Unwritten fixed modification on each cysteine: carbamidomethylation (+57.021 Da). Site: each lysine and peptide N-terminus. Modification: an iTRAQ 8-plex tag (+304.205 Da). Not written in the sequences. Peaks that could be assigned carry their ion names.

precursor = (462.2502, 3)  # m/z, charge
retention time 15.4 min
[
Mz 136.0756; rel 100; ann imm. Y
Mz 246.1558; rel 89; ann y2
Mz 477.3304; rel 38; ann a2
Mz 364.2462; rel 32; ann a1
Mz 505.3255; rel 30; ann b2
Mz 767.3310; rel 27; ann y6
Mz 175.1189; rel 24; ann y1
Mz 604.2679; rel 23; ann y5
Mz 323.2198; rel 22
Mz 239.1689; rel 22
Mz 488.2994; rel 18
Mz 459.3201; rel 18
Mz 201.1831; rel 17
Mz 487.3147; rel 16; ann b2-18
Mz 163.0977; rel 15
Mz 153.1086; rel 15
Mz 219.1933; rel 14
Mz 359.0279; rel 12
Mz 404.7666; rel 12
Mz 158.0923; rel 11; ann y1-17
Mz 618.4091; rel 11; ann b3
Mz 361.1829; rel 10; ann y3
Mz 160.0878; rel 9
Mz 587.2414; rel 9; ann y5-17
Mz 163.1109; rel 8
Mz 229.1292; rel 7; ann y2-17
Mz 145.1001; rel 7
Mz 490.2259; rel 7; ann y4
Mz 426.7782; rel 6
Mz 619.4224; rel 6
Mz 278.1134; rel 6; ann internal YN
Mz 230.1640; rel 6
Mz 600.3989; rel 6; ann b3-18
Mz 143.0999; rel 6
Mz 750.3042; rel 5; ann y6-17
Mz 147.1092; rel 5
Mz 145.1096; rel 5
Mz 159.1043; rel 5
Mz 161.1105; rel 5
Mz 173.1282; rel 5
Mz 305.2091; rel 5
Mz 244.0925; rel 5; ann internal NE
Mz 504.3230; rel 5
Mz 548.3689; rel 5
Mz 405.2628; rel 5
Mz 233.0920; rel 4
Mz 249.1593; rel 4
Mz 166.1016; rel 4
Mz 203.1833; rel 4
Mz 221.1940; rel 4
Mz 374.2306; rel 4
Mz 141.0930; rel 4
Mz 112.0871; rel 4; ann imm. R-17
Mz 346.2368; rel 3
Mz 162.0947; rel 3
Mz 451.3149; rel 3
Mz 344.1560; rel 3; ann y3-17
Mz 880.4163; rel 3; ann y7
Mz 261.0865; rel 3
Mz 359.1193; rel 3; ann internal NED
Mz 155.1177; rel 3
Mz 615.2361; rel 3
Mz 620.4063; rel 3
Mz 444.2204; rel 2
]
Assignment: SIIYNEDAR
Confidence: almost certain, 99%
PTMs: only the fixed ones | Elemental formula: C53[13C]7H97N16[15N]O20 | Calculated monoisotopic mass: 1383.7301 Da | Precursor mass error: -1.0 ppm | Share of listed intensity explained: 60% | Cleavages seen: 7 of 8 | Source protein: Chaperonin GroEL (groEL1, B0JUI2) | Organism: Microcystis aeruginosa

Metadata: In terms of species, the sample is from Microcystis aeruginosa. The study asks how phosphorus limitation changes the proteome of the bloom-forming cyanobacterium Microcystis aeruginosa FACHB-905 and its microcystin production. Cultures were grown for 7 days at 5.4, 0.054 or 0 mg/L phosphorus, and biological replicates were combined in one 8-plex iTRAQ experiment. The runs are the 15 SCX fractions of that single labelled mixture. Conditions of this sample: strain: FACHB-905; material: cells; medium: BG-11 with varied phosphorus; time: 7 days; mixed conditions: phosphorus 5.4 mg/L (2 replicates), 0.054 mg/L (3 replicates), 0 mg/L (3 replicates); fraction: SCX fraction 5. Digestion: trypsin. The instrument in this experiment was Q Exactive HF; ions were fragmented by HCD.